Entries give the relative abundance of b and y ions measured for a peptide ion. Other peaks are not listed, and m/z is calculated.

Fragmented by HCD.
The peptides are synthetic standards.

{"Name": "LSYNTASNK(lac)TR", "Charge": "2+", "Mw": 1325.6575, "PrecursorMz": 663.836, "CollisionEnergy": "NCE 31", "masses": [748.395, 677.358, 849.442, 963.485, 201.123, 1126.549, 590.326, 1213.581, 276.167, 175.119, 476.283, 478.230, 563.778, 364.187, 579.277, 482.246, 425.225, 339.182, 607.294, 650.314, 576.780, 374.701, 737.346, 1051.505, 1152.553], "heights": [100, 96, 82, 82, 38, 28, 23, 21, 21, 18, 11, 6, 4, 3, 3, 3, 2, 2, 2, 1, 1, 1, 1, 1, 1], "ion": ["y6", "y5", "y7", "y8", "b2", "y9", "y4", "y10", "y2", "y1", "y3", "b4", "y9(2+)", "b3", "b5", "y8(2+)", "y7(2+)", "y5(2+)", "y10(2+)", "b6", "b10(2+)", "y6(2+)", "b7", "b9", "b10"]}

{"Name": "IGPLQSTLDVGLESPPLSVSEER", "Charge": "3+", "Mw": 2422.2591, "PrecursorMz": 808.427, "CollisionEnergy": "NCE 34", "masses": [1013.526, 507.267, 916.473, 1100.558, 925.499, 706.337, 1081.589, 1229.601, 175.119, 819.421, 171.113, 458.740, 304.162, 509.308, 520.236, 268.166, 1399.706, 1024.567, 381.250], "heights": [100, 89, 81, 45, 27, 27, 22, 19, 19, 18, 16, 13, 12, 10, 9, 9, 8, 7, 6], "ion": ["y9", "y9(2+)", "y8", "y10", "b9", "y6", "b11", "y11", "y1", "y7", "b2", "y8(2+)", "y2", "b5", "y4", "b3", "y13", "b10", "b4"]}

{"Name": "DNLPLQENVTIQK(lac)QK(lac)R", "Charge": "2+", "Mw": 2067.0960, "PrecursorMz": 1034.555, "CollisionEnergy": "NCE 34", "masses": [1045.600, 230.077, 831.468, 1258.711, 1387.754, 1144.668, 1725.949, 175.119, 944.552, 1515.812, 703.410, 681.357, 503.294, 343.161, 863.478, 375.235, 1628.897, 440.214, 553.298], "heights": [100, 63, 59, 58, 53, 33, 32, 32, 29, 28, 26, 18, 15, 14, 13, 12, 11, 7, 4], "ion": ["y7", "b2", "y5", "y9", "y10", "y8", "y13", "y1", "y6", "y11", "y4", "b6", "y3", "b3", "y13(2+)", "y2", "y12", "b4", "b5"]}

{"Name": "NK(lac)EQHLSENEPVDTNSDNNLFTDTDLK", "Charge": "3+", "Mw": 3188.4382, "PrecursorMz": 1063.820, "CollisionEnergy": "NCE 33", "masses": [1281.571, 692.346, 839.415, 822.410, 260.197, 315.166, 476.271, 709.326, 1382.643, 909.442, 1038.485, 591.298, 952.499, 1152.528, 147.113, 1295.611, 1477.692, 1496.686, 375.224, 641.289, 444.209, 1712.761, 954.945, 1597.734, 1180.584, 1066.542], "heights": [100, 66, 60, 47, 47, 46, 38, 37, 33, 31, 30, 29, 28, 21, 21, 20, 19, 18, 18, 16, 16, 15, 14, 14, 13, 12], "ion": ["b10", "y6", "y7", "b6", "y2", "b2", "y4", "b5", "y12", "b7", "b8", "y5", "y8", "b9", "y1", "y11", "b12", "y13", "y3", "b10(2+)", "b3", "y15", "y17(2+)", "y14", "y10", "y9"]}

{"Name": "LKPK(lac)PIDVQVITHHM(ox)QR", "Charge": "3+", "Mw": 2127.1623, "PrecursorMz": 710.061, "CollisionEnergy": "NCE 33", "masses": [795.414, 270.181, 825.378, 943.999, 938.463, 724.331, 587.272, 1589.822, 1037.531, 1165.589, 242.186, 690.346, 632.833, 895.473, 175.119, 450.213, 362.669, 413.193, 1379.685, 1264.658, 519.269, 746.888, 469.735, 864.519, 303.178, 583.298, 1091.646, 1190.714, 963.587, 432.763, 539.355, 546.327], "heights": [100, 50, 25, 22, 19, 17, 16, 16, 11, 11, 9, 8, 8, 8, 6, 6, 5, 5, 5, 5, 4, 4, 3, 3, 3, 3, 3, 2, 2, 2, 2, 1], "ion": ["y13(2+)", "b4(2+)", "y6", "y15(2+)", "y7", "y5", "y4", "y13", "y8", "y9", "b2", "y11(2+)", "y10(2+)", "y14(2+)", "y1", "y3", "y5(2+)", "y6(2+)", "y11", "y10", "y8(2+)", "y12(2+)", "y7(2+)", "b7", "y2", "y9(2+)", "b9", "b10", "b8", "b7(2+)", "b4", "b9(2+)"]}

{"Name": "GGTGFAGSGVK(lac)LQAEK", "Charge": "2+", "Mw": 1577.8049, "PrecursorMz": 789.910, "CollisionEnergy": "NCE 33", "masses": [1088.595, 1159.632, 147.113, 788.451, 944.541, 588.335, 475.251, 1031.573, 347.193, 273.119, 216.098, 276.155, 1306.700, 887.520, 420.188, 692.300, 1363.722], "heights": [100, 63, 36, 35, 33, 32, 31, 26, 22, 12, 12, 9, 8, 8, 6, 5, 5], "ion": ["y10", "y11", "y1", "y6", "y8", "y5", "y4", "y9", "y3", "b4", "b3", "y2", "y12", "y7", "b5", "b9", "y13"]}

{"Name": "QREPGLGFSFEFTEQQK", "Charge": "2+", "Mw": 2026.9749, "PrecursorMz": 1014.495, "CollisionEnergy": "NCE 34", "masses": [1248.601, 1625.759, 414.210, 633.320, 532.273, 147.113, 972.490, 1347.622, 885.458, 1143.532, 950.465, 1614.780, 285.167, 1119.558, 1753.818, 275.171, 1395.669, 780.389, 1496.717, 624.804, 698.338, 738.389, 403.230], "heights": [100, 98, 53, 52, 51, 46, 44, 42, 40, 38, 37, 37, 36, 35, 32, 31, 30, 29, 27, 26, 26, 22, 21], "ion": ["b11", "b14", "b3", "y5", "y4", "y1", "b9", "y11", "b8", "y9", "y16(2+)", "y14", "b2", "b10", "b15", "y2", "b12", "y6", "b13", "b11(2+)", "b12(2+)", "b7", "y3"]}

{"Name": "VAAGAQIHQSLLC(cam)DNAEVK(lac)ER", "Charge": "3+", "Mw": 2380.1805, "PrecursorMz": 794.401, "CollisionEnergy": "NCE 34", "masses": [171.113, 1032.496, 175.119, 732.389, 803.426, 603.346, 917.469, 504.278, 732.867, 242.150, 963.501, 1076.585, 304.162, 1189.669, 299.171, 876.469, 370.208, 482.254], "heights": [100, 92, 69, 65, 64, 61, 60, 51, 41, 29, 26, 24, 17, 16, 15, 15, 8, 7], "ion": ["b2", "y8", "y1", "y5", "y6", "y4", "y7", "y3", "b14(2+)", "b3", "b10", "b11", "y2", "b12", "b4", "b9", "b5", "b10(2+)"]}

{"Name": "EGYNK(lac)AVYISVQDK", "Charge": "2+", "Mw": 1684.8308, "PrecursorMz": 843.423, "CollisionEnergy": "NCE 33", "masses": [852.446, 576.299, 1022.552, 951.515, 390.198, 689.383, 489.267, 262.140, 1222.668, 147.113, 464.178, 187.071, 735.331, 1336.711, 664.294, 350.135, 834.399, 997.463], "heights": [100, 96, 80, 59, 44, 38, 29, 26, 18, 13, 13, 10, 9, 9, 8, 7, 4, 3], "ion": ["y7", "y5", "y9", "y8", "y3", "y6", "y4", "y2", "y10", "y1", "b4", "b2", "b6", "y11", "b5", "b3", "b7", "b8"]}

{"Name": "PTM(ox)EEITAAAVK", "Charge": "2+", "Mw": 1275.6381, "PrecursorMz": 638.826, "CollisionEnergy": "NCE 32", "masses": [147.113, 199.108, 931.509, 246.181, 673.424, 717.312, 388.255, 1078.545, 317.218, 475.186, 889.397, 346.143, 560.340, 802.467, 604.228, 1179.593, 960.434, 1031.471, 818.360], "heights": [100, 50, 41, 24, 16, 16, 14, 14, 13, 11, 10, 10, 8, 8, 6, 5, 5, 2, 1], "ion": ["y1", "b2", "y9", "y2", "y7", "b6", "y4", "y10", "y3", "b4", "b8", "b3", "y6", "y8", "b5", "y11", "b9", "b10", "b7"]}

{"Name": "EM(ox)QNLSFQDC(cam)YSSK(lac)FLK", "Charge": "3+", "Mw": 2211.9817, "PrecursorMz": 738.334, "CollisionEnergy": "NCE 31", "masses": [781.445, 147.113, 944.509, 694.413, 632.271, 407.265, 719.303, 519.187, 260.197, 607.381, 405.144, 204.136, 994.430, 674.316, 866.371, 472.758, 277.085, 968.959, 1109.457], "heights": [100, 91, 60, 48, 39, 33, 28, 22, 21, 16, 8, 8, 7, 6, 6, 5, 5, 4, 3], "ion": ["y6", "y1", "y7", "y5", "b5", "y3", "b6", "b4", "y2", "y4", "b3", "y3(2+)", "b8", "y10(2+)", "b7", "y7(2+)", "b2", "y15(2+)", "b9"]}

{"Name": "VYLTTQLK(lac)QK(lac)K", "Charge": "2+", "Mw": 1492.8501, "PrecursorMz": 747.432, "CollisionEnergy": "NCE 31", "masses": [263.139, 147.113, 1231.726, 1017.594, 1118.642, 347.229, 675.404, 788.488, 376.223, 509.301, 475.287, 916.546, 616.366, 674.380, 697.898, 1019.577, 578.318, 819.461, 574.322], "heights": [100, 60, 37, 36, 36, 31, 28, 18, 16, 15, 15, 14, 12, 10, 3, 3, 2, 1, 1], "ion": ["b2", "y1", "y9", "y7", "y8", "y2", "y4", "y5", "b3", "y7(2+)", "y3", "y6", "y9(2+)", "b10(2+)", "y10(2+)", "b8", "b5", "b7", "b9(2+)"]}

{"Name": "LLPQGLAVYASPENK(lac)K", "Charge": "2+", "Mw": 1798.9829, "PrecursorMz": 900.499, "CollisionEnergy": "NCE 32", "masses": [687.367, 1008.500, 787.415, 774.399, 1178.605, 845.436, 147.113, 1348.711, 1107.568, 227.175, 347.229, 461.272, 509.308, 693.429, 1573.822, 1291.689, 622.392, 738.888, 792.498, 589.806, 1476.769, 324.228, 646.348, 1113.630], "heights": [100, 70, 70, 60, 51, 48, 44, 41, 38, 25, 19, 12, 10, 10, 9, 9, 8, 6, 5, 4, 4, 2, 1, 1], "ion": ["y5", "y8", "y14(2+)", "y6", "y10", "y7", "y1", "y12", "y9", "b2", "y2", "y3", "b5", "b7", "y14", "y11", "b6", "y13(2+)", "b8", "y10(2+)", "y13", "b3", "y11(2+)", "b11"]}

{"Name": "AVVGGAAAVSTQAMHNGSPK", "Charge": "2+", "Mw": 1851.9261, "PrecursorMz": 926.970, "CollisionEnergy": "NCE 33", "masses": [1157.537, 1327.642, 1256.605, 526.298, 1398.679, 1070.505, 171.113, 455.261, 841.398, 841.918, 597.336, 244.166, 502.262, 639.321, 270.181], "heights": [100, 72, 67, 51, 46, 37, 34, 29, 27, 27, 23, 22, 21, 21, 17], "ion": ["y11", "y13", "y12", "b7", "y14", "y10", "b2", "b6", "y8", "y18(2+)", "b8", "y2", "y5", "y6", "b3"]}